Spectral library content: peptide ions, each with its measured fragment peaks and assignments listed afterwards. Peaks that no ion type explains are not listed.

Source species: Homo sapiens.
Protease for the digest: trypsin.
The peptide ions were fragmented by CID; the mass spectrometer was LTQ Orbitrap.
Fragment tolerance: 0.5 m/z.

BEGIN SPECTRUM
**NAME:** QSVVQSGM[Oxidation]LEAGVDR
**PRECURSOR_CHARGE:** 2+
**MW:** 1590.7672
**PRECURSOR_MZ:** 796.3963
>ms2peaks
290.24 <0.09> "y2"; 446.37 <0.39> "y4"; 517.56 <0.25> "y5"; 816.45 <0.14> "b8-NH3"
963.68 <0.26> "y9"; 1050.41 <1.00> "y10"; 1260.67 <0.22> "y12-NH3"; 1277.69 <0.26> "y12"
END SPECTRUM
Match confidence: 99%

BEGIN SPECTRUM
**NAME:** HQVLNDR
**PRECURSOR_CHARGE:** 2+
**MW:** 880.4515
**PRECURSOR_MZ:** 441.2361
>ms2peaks
175.18 <0.07> "y1"; 248.19 <0.05> "b2-H2O"; 249.08 <0.07> "b2-NH3"; 266.26 <0.20> "b2"
347.15 <0.06> "b3-H2O"; 365.39 <0.06> "b3"; 404.12 <0.04> "y3"; 431.87 <1.00> "precursor-H2O++"
517.28 <0.07> "y4"; 616.35 <0.38> "y5"; 617.36 <0.06> "y5 isotope"; 707.43 <0.07> "b6"
708.36 <0.04> "b6 isotope"; 744.47 <0.17> "y6"; 745.54 <0.06> "y6 isotope"
END SPECTRUM
Match confidence: 99%